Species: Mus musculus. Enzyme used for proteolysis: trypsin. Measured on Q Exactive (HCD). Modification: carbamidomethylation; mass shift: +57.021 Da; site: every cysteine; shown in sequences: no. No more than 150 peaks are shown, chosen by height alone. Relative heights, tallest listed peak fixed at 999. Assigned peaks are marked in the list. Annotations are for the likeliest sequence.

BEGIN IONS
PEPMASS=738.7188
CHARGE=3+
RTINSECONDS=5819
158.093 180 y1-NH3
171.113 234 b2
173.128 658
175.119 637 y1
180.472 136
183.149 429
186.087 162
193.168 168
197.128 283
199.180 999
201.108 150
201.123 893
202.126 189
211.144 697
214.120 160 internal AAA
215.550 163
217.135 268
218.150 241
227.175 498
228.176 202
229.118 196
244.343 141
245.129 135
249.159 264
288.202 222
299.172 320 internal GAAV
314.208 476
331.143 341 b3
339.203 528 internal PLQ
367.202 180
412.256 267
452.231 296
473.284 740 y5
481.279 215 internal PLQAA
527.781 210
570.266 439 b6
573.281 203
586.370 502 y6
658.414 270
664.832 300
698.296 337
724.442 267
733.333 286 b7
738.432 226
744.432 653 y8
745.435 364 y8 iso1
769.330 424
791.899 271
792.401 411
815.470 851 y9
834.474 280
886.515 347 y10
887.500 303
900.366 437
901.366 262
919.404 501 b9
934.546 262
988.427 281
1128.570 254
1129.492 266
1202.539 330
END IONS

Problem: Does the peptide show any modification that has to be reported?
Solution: Modifications to report: none.

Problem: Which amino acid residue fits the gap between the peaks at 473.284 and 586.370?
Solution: With a residue mass of 113.084, leucine or isoleucine (L/I) matches the gap of 113.086.

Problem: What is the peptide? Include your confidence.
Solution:
- LGCPAAYGEPLQAAASALGAAVR: 99%

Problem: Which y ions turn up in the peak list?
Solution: y1, y5, y6, y8, y9 and y10.

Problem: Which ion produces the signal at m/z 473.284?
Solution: For m/z 473.284, the assignment is y5: the last 5 residues (GAAVR), charge 1+.